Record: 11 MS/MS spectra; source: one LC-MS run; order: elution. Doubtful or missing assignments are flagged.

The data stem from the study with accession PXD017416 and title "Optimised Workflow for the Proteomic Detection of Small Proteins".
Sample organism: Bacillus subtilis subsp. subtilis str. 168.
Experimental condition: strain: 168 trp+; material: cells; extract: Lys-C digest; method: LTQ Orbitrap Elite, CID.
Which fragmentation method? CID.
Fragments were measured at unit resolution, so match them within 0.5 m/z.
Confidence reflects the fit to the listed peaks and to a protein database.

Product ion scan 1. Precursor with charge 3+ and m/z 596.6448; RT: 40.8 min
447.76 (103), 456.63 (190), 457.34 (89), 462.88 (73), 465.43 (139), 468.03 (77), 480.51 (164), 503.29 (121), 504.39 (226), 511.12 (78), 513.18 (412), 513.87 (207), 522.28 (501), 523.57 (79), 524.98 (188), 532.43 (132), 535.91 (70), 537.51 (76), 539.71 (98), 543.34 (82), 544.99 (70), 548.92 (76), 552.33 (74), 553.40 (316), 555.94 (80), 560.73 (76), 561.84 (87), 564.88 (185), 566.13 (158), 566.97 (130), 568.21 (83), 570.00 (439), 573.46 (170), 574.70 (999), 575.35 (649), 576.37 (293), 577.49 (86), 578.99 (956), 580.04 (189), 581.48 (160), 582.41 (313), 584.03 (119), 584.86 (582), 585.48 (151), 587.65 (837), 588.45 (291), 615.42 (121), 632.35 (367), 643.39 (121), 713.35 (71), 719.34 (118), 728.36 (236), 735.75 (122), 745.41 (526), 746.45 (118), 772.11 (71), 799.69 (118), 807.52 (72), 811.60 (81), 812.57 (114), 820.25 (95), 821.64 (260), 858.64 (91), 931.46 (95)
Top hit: EARQESQTLIENAK[+43.0058]K
Confidence in the match: toss-up, 60%
Other possibilities: EARQESQTLIENAKK[+43.0058] [long shot, 25%]
Same sequence; the site is what is uncertain.
Neutral mass: 1786.913 Da
Annotated peaks (first sequence): 503.29 = y4, 632.35 = y5, 745.41 = y6, 858.64 = y7, 480.51 = y8++, 587.65 = y10++, 522.28 = b9++, 578.99 = b10++, 570.00 = b10-H2O++, 643.39 = b11++ or y11-H2O++, 746.45 = y6 13C

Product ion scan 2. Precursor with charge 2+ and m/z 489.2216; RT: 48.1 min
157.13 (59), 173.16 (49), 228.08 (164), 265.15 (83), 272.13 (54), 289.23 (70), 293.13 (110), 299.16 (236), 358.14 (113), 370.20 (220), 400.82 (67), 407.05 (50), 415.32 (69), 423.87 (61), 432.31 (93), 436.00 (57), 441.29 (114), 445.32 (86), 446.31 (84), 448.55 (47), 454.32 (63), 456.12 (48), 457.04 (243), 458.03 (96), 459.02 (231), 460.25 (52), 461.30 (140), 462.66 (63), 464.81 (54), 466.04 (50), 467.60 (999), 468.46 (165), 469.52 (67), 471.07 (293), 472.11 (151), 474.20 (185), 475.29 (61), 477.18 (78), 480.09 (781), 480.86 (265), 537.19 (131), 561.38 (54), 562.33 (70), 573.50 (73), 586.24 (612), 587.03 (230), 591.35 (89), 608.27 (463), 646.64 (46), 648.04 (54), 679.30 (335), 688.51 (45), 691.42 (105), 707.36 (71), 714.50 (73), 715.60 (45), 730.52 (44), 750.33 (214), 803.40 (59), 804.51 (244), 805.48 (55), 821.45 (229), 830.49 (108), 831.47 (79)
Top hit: [+43.0058]-IAAAAC[+57.0215]DDK
Confidence in the match: very likely, 85%
Elemental formula: C38H64N12O16S | Explained intensity: 31% | Neutral mass: 976.429 Da
Annotated peaks: 537.19 = y4, 608.27 = y5, 679.30 = y6, 750.33 = y7, 821.45 = y8, 157.13 = b1, 228.08 = b2, 299.16 = b3, 370.20 = b4, 441.29 = b5, 480.09 = precursor-H2O++

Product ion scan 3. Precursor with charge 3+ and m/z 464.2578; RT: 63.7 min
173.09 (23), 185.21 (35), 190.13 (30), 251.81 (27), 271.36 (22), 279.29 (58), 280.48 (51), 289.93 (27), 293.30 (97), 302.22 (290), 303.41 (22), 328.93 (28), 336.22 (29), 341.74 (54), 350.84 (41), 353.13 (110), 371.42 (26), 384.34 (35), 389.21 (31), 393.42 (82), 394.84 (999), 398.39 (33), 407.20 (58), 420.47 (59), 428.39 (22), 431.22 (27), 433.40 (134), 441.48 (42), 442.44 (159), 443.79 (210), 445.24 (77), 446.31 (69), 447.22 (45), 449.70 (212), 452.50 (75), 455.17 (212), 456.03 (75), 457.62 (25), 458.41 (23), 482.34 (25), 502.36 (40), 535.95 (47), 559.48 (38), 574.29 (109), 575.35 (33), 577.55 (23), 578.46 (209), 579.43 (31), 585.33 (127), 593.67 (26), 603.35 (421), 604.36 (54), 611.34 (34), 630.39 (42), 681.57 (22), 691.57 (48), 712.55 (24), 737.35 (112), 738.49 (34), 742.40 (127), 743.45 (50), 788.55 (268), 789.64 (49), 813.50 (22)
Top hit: [+43.0058]-AHHLTPIFQVGK
Confidence in the match: very likely, 85%
Elemental formula: C64H99N19O16 | Explained intensity: 46% | Neutral mass: 1389.752 Da
Annotated peaks: 431.22 = y4, 578.46 = y5, 691.57 = y6, 788.55 = y7, 394.84 = y7++, 389.21 = b3, 502.36 = b4, 603.35 = b5, 302.22 = b5++, 813.50 = b7, 585.33 = b5-H2O or b10-H2O++, 579.43 = y5 13C, 604.36 = b5 13C, 789.64 = y7 13C

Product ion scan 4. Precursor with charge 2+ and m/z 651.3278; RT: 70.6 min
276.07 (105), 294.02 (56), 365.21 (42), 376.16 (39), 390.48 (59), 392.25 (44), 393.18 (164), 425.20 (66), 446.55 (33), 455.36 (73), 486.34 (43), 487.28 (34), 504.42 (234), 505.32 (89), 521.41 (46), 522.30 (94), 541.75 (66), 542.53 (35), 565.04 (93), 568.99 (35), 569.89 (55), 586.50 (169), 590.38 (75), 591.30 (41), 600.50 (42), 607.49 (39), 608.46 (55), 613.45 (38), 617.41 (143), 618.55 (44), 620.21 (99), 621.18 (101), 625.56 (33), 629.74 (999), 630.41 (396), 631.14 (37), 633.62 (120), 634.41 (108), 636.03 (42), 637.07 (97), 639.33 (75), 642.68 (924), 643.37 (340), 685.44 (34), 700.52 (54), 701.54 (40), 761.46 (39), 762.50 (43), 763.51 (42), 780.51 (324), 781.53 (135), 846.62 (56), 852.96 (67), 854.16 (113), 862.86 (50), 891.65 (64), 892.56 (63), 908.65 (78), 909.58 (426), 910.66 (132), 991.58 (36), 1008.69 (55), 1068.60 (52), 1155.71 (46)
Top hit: [+43.0058]-SYVEYLNRSK
Confidence in the match: very likely, 85%
Elemental formula: C57H88N16O19 | Explained intensity: 46% | Neutral mass: 1300.641 Da
Annotated peaks: 504.42 = y4, 617.41 = y5, 780.51 = y6, 909.58 = y7, 455.36 = y7++, 1008.69 = y8, 586.50 = y9++, 393.18 = b3, 522.30 = b4, 685.44 = b5, 1068.60 = b8, 1155.71 = b9, 486.34 = y4-H2O, 600.50 = y5-NH3, 762.50 = y6-H2O, 991.58 = y8-NH3, 276.07 = b2-H2O, 365.21 = a3, 642.68 = precursor-H2O++, 505.32 = y4 13C, 618.55 = y5 13C, 781.53 = y6 13C, 910.66 = y7 13C

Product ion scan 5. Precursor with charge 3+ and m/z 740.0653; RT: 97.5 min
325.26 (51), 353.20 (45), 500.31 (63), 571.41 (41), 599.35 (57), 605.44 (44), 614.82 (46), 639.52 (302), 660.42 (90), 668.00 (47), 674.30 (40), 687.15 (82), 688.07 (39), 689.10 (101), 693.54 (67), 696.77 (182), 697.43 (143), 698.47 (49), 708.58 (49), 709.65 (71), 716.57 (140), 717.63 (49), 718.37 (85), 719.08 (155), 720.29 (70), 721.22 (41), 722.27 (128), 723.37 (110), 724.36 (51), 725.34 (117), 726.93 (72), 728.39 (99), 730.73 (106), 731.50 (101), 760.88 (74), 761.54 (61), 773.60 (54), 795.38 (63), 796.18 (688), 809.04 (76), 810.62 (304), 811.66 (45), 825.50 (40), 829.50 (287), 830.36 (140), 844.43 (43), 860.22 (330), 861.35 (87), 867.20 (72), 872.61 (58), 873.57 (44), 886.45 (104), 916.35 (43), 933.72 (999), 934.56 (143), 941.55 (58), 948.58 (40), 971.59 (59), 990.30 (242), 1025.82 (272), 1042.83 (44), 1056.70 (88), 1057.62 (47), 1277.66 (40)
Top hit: APAIFVVQN[+0.9840]NRYAISTPVEK
Confidence in the match: very likely, 90%
Elemental formula: C101H160N26O30 | Explained intensity: 43% | Neutral mass: 2217.174 Da
Annotated peaks: 660.42 = y6, 773.60 = y7, 844.43 = y8, 1277.66 = y11, 639.52 = y11++, 696.77 = y12++, 760.88 = y13++, 810.62 = y14++, 860.22 = y15++, 933.72 = y16++, 990.30 = y17++, 1025.82 = y18++, 716.57 = y19+++, 353.20 = b4, 500.31 = b5, 599.35 = b6, 941.55 = b9

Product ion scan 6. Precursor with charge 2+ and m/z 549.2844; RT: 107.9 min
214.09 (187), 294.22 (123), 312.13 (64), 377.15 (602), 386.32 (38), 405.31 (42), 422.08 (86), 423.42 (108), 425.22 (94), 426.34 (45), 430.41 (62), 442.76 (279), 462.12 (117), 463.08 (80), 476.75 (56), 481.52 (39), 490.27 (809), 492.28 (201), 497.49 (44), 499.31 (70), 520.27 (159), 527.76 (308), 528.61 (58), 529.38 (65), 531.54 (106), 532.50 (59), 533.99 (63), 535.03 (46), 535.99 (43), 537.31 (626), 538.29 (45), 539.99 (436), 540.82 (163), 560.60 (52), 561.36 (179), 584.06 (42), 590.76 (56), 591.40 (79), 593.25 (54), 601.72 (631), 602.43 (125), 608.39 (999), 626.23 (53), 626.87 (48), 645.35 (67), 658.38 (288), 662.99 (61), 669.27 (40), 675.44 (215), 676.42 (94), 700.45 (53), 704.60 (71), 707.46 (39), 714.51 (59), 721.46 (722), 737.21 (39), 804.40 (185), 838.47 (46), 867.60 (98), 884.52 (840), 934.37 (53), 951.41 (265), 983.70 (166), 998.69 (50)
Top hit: [+43.0058]-AVYLANEFK
Confidence in the match: very likely, 90%
Elemental formula: C51H76N12O15 | Explained intensity: 69% | Neutral mass: 1096.554 Da
Annotated peaks: 294.22 = y2, 423.42 = y3, 537.31 = y4, 608.39 = y5, 721.46 = y6, 884.52 = y7, 442.76 = y7++, 983.70 = y8, 492.28 = y8++, 214.09 = b2, 377.15 = b3, 490.27 = b4, 561.36 = b5, 675.44 = b6, 804.40 = b7, 951.41 = b8, 405.31 = y3-H2O, 520.27 = y4-NH3, 591.40 = y5-NH3, 658.38 = b6-NH3, 539.99 = precursor-H2O++, 538.29 = y4 13C, 676.42 = b6 13C

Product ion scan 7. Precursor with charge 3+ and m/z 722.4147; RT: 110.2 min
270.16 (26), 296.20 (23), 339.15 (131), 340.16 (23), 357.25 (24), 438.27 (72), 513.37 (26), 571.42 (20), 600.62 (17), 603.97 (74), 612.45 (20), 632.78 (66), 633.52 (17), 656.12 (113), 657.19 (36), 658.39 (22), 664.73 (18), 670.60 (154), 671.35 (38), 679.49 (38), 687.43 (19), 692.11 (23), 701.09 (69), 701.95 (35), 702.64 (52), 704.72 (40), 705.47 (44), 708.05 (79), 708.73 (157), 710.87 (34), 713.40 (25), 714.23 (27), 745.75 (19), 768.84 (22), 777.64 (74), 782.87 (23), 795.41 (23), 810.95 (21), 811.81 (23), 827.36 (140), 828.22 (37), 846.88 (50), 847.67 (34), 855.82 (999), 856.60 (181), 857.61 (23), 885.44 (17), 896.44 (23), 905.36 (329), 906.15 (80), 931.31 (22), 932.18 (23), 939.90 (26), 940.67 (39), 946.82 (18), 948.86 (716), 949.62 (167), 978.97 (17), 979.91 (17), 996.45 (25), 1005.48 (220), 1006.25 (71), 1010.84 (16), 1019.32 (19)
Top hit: [+43.0058]-LLSVGVQDGIRKPEELIQK
Confidence in the match: very likely, 85%
Elemental formula: C95H165N27O30 | Explained intensity: 60% | Neutral mass: 2164.222 Da
Annotated peaks: 656.12 = y11++, 713.40 = y12++, 777.64 = y13++, 855.82 = y15++, 905.36 = y16++, 948.86 = y17++, 1005.48 = y18++, 670.60 = y18+++, 270.16 = b2, 357.25 = b3, 339.15 = b3-H2O, 438.27 = b4-H2O, 827.36 = y14++ or a8

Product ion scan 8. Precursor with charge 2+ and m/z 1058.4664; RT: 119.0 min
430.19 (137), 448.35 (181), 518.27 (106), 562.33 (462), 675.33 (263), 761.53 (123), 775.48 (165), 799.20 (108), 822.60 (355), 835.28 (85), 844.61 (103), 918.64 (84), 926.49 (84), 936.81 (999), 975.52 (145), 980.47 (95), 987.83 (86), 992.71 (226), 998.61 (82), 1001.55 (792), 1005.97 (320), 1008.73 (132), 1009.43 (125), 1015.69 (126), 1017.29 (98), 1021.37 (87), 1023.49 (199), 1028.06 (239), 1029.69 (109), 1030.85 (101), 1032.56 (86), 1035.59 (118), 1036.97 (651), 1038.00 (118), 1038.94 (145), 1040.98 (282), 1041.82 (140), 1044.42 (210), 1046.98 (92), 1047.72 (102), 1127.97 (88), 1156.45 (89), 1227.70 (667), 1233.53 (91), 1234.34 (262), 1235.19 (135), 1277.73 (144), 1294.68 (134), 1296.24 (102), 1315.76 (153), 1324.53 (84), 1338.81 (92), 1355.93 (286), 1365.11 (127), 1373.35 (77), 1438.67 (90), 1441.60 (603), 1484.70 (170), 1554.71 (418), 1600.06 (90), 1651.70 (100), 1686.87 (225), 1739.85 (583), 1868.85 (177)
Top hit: [+43.0058]-AEWSDEQYQNFINAETK
Confidence in the match: very likely, 90%
Elemental formula: C92H130N24O34 | Explained intensity: 49% | Neutral mass: 2114.918 Da
Annotated peaks: 448.35 = y4, 562.33 = y5, 675.33 = y6, 822.60 = y7, 1227.70 = y10, 1484.70 = y12, 1686.87 = y14, 1001.55 = y16++, 430.19 = b3, 1294.68 = b10, 1441.60 = b11, 1554.71 = b12, 1739.85 = b14, 1868.85 = b15, 992.71 = y16-H2O++, 1651.70 = b13-NH3, 936.81 = y15++ or y8

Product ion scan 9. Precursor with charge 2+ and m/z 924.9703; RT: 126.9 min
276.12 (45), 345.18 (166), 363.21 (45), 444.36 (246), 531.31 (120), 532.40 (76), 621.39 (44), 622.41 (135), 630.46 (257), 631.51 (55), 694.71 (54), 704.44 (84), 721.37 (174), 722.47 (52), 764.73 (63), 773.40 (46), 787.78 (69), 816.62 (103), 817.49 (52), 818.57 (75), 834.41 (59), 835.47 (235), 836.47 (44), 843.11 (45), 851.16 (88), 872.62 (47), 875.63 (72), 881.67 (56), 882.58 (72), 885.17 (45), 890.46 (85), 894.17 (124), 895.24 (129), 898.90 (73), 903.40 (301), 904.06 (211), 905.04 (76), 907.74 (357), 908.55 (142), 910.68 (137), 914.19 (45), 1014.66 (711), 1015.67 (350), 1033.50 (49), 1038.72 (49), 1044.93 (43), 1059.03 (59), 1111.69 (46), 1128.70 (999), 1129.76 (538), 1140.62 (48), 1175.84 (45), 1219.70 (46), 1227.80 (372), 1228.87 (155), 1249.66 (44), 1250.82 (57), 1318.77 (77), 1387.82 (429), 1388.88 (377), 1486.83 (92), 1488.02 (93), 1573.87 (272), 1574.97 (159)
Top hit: [+57.0215]-FASVC[+57.0215]VNPTWVELAAK
Confidence in the match: toss-up, 50%
Neutral mass: 1847.926 Da
Annotated peaks: 531.31 = y5, 630.46 = y6, 816.62 = y7, 1014.66 = y9, 1128.70 = y10, 1227.80 = y11, 1387.82 = y12, 1486.83 = y13, 1573.87 = y14, 276.12 = b2, 363.21 = b3, 622.41 = b5, 721.37 = b6, 835.47 = b7, 1033.50 = b9, 1219.70 = b10, 1318.77 = b11, 1111.69 = y10-NH3, 345.18 = b3-H2O, 444.36 = b4-H2O, 704.44 = b6-NH3, 818.57 = b7-NH3, 631.51 = y6 13C, 722.47 = b6 13C, 836.47 = b7 13C, 1015.67 = y9 13C, 1129.76 = y10 13C, 1228.87 = y11 13C, 1388.88 = y12 13C, 1488.02 = y13 13C, 1574.97 = y14 13C

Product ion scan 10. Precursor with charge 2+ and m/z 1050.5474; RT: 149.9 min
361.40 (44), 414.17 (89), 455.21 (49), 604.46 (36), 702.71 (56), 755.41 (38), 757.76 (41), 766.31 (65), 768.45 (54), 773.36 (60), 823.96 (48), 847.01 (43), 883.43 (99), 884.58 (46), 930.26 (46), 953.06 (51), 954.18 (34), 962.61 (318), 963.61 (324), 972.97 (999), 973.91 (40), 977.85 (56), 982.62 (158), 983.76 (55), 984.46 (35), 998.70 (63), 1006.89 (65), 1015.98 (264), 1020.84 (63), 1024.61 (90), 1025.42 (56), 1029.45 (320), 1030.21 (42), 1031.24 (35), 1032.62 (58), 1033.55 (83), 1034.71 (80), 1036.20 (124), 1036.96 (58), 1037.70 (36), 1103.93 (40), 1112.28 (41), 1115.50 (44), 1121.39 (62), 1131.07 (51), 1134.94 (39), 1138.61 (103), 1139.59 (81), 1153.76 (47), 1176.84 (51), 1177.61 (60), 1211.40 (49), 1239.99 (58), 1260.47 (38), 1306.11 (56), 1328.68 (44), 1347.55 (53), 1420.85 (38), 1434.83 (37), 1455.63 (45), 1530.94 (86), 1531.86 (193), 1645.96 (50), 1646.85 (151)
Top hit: [+43.0058]-LGQIDPEQDVPYVLETIK
Confidence in the match: long shot, 35%
Neutral mass: 2099.080 Da
Annotated peaks: 361.40 = y3, 962.61 = y8, 1176.84 = y10, 1530.94 = y13, 1645.96 = y14, 972.97 = y17++, 455.21 = b4, 1138.61 = b10, 963.61 = y17-H2O++, 768.45 = a7, 1139.59 = b10 13C

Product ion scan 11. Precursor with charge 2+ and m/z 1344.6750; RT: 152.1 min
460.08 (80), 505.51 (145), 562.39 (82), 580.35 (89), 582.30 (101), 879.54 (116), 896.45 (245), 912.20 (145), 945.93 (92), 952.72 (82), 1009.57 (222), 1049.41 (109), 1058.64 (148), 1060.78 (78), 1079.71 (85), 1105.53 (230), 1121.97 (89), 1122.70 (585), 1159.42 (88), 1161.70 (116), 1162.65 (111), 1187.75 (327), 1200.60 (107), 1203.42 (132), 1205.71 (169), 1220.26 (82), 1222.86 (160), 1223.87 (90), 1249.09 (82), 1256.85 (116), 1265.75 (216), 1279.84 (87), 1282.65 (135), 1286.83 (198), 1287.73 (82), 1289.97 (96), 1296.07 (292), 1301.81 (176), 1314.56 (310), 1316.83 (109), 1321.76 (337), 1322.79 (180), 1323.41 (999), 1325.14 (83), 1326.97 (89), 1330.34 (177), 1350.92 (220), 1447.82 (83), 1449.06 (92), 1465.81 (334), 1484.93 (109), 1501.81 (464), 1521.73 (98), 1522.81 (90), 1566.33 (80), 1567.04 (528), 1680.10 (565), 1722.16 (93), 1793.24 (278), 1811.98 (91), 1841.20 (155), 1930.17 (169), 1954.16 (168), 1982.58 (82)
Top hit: [+43.0058]-DMAVLADHLITDYPEILETSSIAK
Confidence in the match: very likely, 85%
Elemental formula: C118H190N28O41S | Explained intensity: 45% | Neutral mass: 2687.335 Da
Annotated peaks: 505.51 = y5, 1187.75 = y11, 1350.92 = y12, 1465.81 = y13, 1567.04 = y14, 1680.10 = y15, 1793.24 = y16, 1930.17 = y17, 1058.64 = y19++, 1200.60 = y22++, 1265.75 = y23++, 460.08 = b4, 896.45 = b8, 1009.57 = b9, 1122.70 = b10, 1501.81 = b13, 1841.20 = b16, 1954.16 = b17, 1447.82 = y13-H2O, 1205.71 = b11-H2O